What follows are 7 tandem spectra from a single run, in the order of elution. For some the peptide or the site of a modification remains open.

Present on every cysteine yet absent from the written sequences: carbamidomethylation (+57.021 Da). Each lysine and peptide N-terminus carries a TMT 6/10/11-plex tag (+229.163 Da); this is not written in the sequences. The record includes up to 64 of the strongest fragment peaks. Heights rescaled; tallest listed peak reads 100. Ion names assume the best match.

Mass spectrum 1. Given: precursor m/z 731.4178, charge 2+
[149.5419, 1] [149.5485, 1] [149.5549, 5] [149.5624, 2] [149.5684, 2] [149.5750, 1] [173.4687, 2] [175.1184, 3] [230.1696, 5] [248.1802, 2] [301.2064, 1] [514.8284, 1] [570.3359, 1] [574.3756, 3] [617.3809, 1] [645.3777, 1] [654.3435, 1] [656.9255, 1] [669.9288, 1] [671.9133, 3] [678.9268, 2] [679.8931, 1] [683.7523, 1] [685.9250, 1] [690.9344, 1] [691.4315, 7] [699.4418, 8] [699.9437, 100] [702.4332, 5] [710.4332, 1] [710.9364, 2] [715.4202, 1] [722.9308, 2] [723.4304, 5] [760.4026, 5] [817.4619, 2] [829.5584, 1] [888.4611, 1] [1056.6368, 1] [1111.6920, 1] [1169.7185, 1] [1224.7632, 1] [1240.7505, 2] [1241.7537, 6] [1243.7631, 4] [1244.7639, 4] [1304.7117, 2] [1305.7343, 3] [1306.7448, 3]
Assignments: b6 at 760.40 | intact tag at 230.17 | y5 at 702.43 | y3 at 574.38 | y6 at 817.46 | b8 at 888.46 | a5 at 617.38 | b1 at 301.21 | b5 at 645.38
Leading candidate: ASSGIN(deam)GAPTK, toss-up
Neutral mass: 1460.821 Da

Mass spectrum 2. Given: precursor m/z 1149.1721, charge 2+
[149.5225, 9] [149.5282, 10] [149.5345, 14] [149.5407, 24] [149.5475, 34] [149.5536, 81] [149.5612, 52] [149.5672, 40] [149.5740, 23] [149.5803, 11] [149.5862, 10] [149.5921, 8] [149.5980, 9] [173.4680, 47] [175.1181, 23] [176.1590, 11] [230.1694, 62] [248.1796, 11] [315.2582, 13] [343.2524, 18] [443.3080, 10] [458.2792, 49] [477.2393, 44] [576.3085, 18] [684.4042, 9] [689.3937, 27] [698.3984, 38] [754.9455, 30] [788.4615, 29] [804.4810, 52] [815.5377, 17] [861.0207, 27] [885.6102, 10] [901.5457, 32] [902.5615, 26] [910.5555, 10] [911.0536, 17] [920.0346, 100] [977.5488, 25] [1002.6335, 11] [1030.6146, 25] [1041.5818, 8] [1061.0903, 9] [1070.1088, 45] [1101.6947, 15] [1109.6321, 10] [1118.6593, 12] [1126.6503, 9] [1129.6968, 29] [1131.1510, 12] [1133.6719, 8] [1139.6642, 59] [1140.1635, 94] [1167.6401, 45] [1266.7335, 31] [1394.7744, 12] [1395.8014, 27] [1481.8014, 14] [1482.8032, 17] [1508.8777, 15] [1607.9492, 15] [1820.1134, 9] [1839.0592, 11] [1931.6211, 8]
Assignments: y15^2 at 920.03 | prec-17^2 at 1140.16 | intact tag at 230.17 | prec-18^2 at 1139.66 | b10^2 at 804.48 | b2 at 458.28 | y11 at 1167.64 | y5 at 477.24 | b8^2 at 698.40 | y9 at 901.55 | b9^2 at 754.95 | b6 at 1129.70 | y8 at 788.46 | b8 at 1395.80 | y7 at 689.39 | b11^2 at 861.02 | b4 at 902.56 | y16^2 at 977.55 | b5 at 1030.61 | y1 at 175.12 | b1 at 343.25 | y6 at 576.31 | b3 at 815.54 | b12^2+i at 911.05 | y14+i at 1482.80 | a6 at 1101.69 | b10 at 1607.95 | b9 at 1508.88 | y14 at 1481.80 | a1 at 315.26 | y13 at 1394.77 | a5 at 1002.63 | y15 at 1839.06 | b12^2 at 910.56 | b12 at 1820.11
Leading candidate: IDKSQVHEIVLVGGSTR selected as M+1, near certain
Formula: C95[13C]8H176N26[15N]2O30 | Theoretical neutral mass: 2295.3316 Da | Matched intensity: 65% | Bond coverage: 12 of 16 | Neutral mass: 2296.330 Da (M+1 peak)

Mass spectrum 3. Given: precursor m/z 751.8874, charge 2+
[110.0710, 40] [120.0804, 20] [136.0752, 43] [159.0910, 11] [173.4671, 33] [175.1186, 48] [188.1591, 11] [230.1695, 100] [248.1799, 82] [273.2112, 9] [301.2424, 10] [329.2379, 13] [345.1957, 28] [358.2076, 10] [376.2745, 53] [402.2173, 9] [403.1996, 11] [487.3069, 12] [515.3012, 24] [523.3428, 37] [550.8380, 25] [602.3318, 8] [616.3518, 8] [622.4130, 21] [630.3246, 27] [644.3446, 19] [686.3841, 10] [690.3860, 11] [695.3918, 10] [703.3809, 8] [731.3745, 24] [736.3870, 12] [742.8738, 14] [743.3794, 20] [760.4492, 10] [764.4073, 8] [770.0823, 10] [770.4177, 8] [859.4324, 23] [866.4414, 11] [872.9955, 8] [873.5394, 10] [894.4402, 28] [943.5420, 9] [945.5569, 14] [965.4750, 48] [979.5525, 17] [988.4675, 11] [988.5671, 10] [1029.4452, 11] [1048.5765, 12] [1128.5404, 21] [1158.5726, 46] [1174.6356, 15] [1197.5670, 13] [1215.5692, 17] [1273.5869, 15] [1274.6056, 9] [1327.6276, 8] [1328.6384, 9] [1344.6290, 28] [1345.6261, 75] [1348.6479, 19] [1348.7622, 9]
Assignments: intact tag at 230.17 | y1 at 175.12 | b7 at 965.48 | y10 at 1158.57 | imm Y at 136.08 | b1 at 345.20 | b6 at 894.44 | b3 at 515.30 | b5 at 731.37 | y7 at 859.43 | b8 at 1128.54 | prec-17^2 at 743.38 | b4 at 644.34 | b9 at 1215.57 | prec-18^2 at 742.87 | b9-18 at 1197.57 | a3 at 487.31 | y8 at 988.47 | a6 at 866.44 | y3-17 at 358.21 | b2 at 402.22 | a4 at 616.35 | a5 at 703.38
Leading candidate: N(deam)GLESYAYSLR, near certain
Formula: C64[13C]4H104N15[15N]O22 | Theoretical neutral mass: 1501.7616 Da | Matched intensity: 43% | Bond coverage: 10 of 10 | Neutral mass: 1501.760 Da

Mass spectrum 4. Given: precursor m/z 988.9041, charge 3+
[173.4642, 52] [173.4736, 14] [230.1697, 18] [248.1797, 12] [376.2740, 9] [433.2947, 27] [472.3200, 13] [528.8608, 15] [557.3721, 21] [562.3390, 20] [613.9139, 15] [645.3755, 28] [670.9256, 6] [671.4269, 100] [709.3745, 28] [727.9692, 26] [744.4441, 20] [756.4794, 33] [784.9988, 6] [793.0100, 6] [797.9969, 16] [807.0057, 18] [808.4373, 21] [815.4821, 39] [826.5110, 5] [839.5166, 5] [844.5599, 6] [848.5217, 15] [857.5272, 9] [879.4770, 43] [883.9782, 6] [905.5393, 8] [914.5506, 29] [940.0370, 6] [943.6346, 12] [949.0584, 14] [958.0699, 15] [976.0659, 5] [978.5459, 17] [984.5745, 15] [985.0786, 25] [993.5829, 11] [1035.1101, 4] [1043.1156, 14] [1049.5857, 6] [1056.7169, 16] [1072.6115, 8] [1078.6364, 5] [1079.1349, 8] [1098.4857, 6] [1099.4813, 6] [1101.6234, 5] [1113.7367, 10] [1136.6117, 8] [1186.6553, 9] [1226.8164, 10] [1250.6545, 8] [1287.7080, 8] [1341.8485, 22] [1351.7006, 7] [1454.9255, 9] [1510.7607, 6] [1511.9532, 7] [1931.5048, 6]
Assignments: b9^2 at 671.43 | y6 at 879.48 | y6-64 at 815.48 | b11^2 at 756.48 | b14^2 at 914.55 | y4-64 at 645.38 | y4 at 709.37 | y2 at 433.29 | b10^2 at 727.97 | b16-17^2 at 985.08 | b9 at 1341.85 | b7^2 at 557.37 | y5 at 808.44 | y3 at 562.34 | y5-64 at 744.44 | intact tag at 230.17 | b12^2 at 807.01 | y7 at 978.55 | b6 at 1056.72 | b12-18^2 at 798.00 | b8^2 at 613.91 | b6^2 at 528.86 | b16-18^2 at 984.57 | b15^2 at 958.07 | b13-18^2 at 848.52 | b17^2 at 1043.12 | b15-18^2 at 949.06 | b5^2 at 472.32 | b5 at 943.63 | b16^2 at 993.58 | b8 at 1226.82 | b7 at 1113.74 | y1 at 376.27 | b13^2 at 857.53 | y10-64 at 1186.66 | b10 at 1454.93 | b18^2+i at 1079.13 | b14-18^2 at 905.54 | y9-64 at 1072.61 | y10 at 1250.65 | y9 at 1136.61 | y11-64 at 1287.71 | b11 at 1511.95 | y11 at 1351.70 | b4 at 844.56 | y8 at 1049.59 | b18^2 at 1078.64
Leading candidate: VKGTVIGIDLGTTNSAVAVM(ox)EGK selected as M+1, near certain
Formula: C121[13C]12H230N29[15N]3O40S | Theoretical neutral mass: 2962.6981 Da | Matched intensity: 84% | Bond coverage: 19 of 22 | Neutral mass: 2963.690 Da (M+1 peak)

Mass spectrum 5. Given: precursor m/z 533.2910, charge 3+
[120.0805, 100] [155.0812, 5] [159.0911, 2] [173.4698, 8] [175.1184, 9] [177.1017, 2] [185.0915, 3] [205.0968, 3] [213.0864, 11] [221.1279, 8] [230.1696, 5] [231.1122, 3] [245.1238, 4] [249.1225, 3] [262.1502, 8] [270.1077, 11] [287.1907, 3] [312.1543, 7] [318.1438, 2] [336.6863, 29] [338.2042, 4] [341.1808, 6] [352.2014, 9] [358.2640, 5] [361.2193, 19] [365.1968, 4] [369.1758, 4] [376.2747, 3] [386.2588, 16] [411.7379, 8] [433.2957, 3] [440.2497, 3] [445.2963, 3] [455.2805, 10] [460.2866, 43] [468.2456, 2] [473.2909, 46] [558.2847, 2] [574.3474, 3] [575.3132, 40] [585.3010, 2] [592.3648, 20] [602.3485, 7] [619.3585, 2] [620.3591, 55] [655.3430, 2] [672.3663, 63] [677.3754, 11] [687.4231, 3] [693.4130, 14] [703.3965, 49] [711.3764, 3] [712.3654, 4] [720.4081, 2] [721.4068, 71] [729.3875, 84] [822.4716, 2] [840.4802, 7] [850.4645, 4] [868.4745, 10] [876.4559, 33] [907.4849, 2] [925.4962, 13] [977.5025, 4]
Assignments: imm F at 120.08 | y7 at 729.39 | b5 at 721.41 | y6 at 672.37 | b4 at 620.36 | b5-18 at 703.40 | b3 at 473.29 | y4 at 460.29 | y5 at 575.31 | y8 at 876.46 | y6^2 at 336.69 | a4 at 592.36 | y3 at 361.22 | b2 at 386.26 | a5 at 693.41 | b7 at 925.50 | int(PD) at 213.09 | int(GPD) at 270.11 | b3-18 at 455.28 | b6 at 868.47 | y1 at 175.12 | y2 at 262.15 | int(FT-28) at 221.13 | int(PDV) at 312.15 | a6 at 840.48 | b4-18 at 602.35 | int(GP) at 155.08 | intact tag at 230.17 | a2 at 358.26 | int(GPDV) at 369.18 | y9 at 977.50 | b6-18 at 850.46 | y2-17 at 245.12 | y7^2 at 365.20 | y7-17 at 712.37 | y7-18 at 711.38 | a3 at 445.30 | b1 at 287.19 | int(FT-18) at 231.11 | int(FT) at 249.12 | int(FG) at 205.10 | int(PD-28) at 185.09 | y6-17 at 655.34 | y5-17 at 558.28 | b7-18 at 907.48 | int(FG-28) at 177.10
Leading candidate: GVSFTFGPDVVSR selected as M+1, near certain
Formula: C70[13C]4H114N17[15N]O21 | Theoretical neutral mass: 1595.8510 Da | Matched intensity: 92% | Bond coverage: 12 of 12 | Neutral mass: 1596.851 Da (M+1 peak)

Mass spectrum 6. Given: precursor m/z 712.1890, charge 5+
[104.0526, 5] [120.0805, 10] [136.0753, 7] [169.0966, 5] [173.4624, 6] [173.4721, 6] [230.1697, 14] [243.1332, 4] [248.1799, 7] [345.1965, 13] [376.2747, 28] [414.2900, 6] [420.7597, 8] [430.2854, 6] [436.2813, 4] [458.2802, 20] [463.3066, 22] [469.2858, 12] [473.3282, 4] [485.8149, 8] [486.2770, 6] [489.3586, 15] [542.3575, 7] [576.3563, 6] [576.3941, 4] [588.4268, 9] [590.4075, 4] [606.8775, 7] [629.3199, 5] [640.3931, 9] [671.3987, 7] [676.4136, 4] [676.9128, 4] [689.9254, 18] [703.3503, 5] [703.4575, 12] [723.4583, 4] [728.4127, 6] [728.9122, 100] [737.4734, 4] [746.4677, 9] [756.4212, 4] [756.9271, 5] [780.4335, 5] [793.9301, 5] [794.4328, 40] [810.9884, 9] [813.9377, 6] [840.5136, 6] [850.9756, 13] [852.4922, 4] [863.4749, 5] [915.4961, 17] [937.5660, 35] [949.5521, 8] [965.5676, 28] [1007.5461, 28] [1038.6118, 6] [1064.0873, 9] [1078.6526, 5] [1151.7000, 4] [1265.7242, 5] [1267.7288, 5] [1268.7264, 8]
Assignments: b8^2 at 728.91 | b9^2 at 794.43 | y6 at 937.57 | y1 at 376.27 | b11^2 at 915.50 | y2 at 489.36 | intact tag at 230.17 | b10^2 at 850.98 | y6^2 at 469.29 | y4 at 703.46 | imm F at 120.08 | y3 at 588.43 | y5^2 at 420.76 | b4^2 at 485.81 | b5^2 at 542.36 | b6^2 at 606.88 | b7^2 at 671.40 | y7 at 1038.61 | b8^3 at 486.28 | y5 at 840.51 | y8^2 at 576.36 | y12^2 at 813.94 | y13^2 at 863.47 | imm M at 104.05 | y11^2+i at 756.93 | y8 at 1151.70 | y10^2+i at 676.91 | int(LE) at 243.13 | y11^2 at 756.42 | b3^2 at 436.28 | y10^2 at 676.41
Leading candidate: KHFVLEEDMLEVDCTVLTPHDVLK selected as M+2, near certain
Formula: C151[13C]12H263N34[15N]3O46S2 | Theoretical neutral mass: 3553.9133 Da | Matched intensity: 59% | Bond coverage: 20 of 23 | Neutral mass: 3555.909 Da (M+2 peak)

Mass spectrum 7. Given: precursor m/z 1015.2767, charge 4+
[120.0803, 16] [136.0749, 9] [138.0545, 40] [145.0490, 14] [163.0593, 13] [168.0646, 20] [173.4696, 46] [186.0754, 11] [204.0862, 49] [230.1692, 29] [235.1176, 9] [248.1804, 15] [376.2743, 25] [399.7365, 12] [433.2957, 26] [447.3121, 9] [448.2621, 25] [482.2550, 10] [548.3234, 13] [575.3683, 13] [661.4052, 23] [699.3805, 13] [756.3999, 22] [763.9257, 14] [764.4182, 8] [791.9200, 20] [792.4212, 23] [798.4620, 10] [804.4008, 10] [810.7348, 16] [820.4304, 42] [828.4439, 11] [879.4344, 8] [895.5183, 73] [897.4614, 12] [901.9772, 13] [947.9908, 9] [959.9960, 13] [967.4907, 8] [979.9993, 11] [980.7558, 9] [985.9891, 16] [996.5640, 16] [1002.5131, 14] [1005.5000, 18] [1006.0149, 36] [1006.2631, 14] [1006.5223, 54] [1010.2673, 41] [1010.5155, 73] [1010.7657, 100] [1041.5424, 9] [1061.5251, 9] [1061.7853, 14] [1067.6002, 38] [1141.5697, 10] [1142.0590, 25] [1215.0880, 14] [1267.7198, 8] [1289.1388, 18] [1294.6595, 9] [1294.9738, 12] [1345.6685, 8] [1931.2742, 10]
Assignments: prec-17^4 at 1010.77 | y6 at 895.52 | prec-18^4 at 1010.52 | b13^2 at 820.43 | y8 at 1067.60 | intact tag at 230.17 | y2 at 433.30 | y6^2 at 448.26 | y1 at 376.27 | y4 at 661.41 | b12^2+i at 792.42 | b11^2 at 756.40 | b12^2 at 791.92 | b17^2 at 1005.50 | imm F at 120.08 | y7 at 996.56 | b21^2 at 1215.09 | b10^2 at 699.38 | y3 at 548.32 | b15^2 at 897.46 | y5^2 at 399.74 | y5 at 798.46 | b20^2 at 1141.57 | b2 at 482.26 | int(PH) at 235.12 | b16^2 at 947.99 | y10 at 1267.72
Leading candidate: HDRPFLLSMANAGPGTN(deam)GSQFFITTVATPHLDGK selected as M+1, very likely
Formula: C176[13C]8H284N46[15N]2O53S | Theoretical neutral mass: 4056.0933 Da | Matched intensity: 52% | Bond coverage: 19 of 33 | Neutral mass: 4057.078 Da (M+1 peak)

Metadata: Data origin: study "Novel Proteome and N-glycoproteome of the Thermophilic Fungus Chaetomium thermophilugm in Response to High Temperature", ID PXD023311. The material is from Thermochaetoides thermophila. Cleaved with trypsin. For these measurements the instrument was Q Exactive Plus and fragmentation was done by HCD.